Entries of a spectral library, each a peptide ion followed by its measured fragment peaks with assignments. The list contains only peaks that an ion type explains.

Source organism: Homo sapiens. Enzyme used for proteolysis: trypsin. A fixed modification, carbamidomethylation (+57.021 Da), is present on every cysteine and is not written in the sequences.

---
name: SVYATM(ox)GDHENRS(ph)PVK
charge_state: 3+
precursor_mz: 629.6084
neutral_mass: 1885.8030
productMz: [850.860,769.327,733.810,818.864,720.338,600.598,567.573,596.954,683.293,651.285,601.253,610.259,510.232,802.369,841.854,581.258,948.494,609.762,760.327,560.773,724.804,723.813,801.868,1218.519,600.769]
intensity: [100,50,42,21,16,12,12,9,7,7,6,6,6,6,6,6,5,5,5,4,4,4,3,3,2]
ann: ["y14²⁺","y13²⁺","y12²⁺","y14-CH4SO²⁺","y13-H3PO4²⁺","y15³⁺","y14³⁺","precursor-H3PO4³⁺","y11²⁺","b6-H2O","y10-NH3²⁺","y10²⁺ isotope","y4","y14-H3PO4²⁺ isotope","y14-H2O²⁺","y9²⁺","y8-H3PO4","y10²⁺","y13-H2O²⁺","y10-H3PO4²⁺","y12-H2O²⁺","b13-H3PO4²⁺","y14-H3PO4²⁺","y10","y10-H2O²⁺"]
Match confidence: 0.99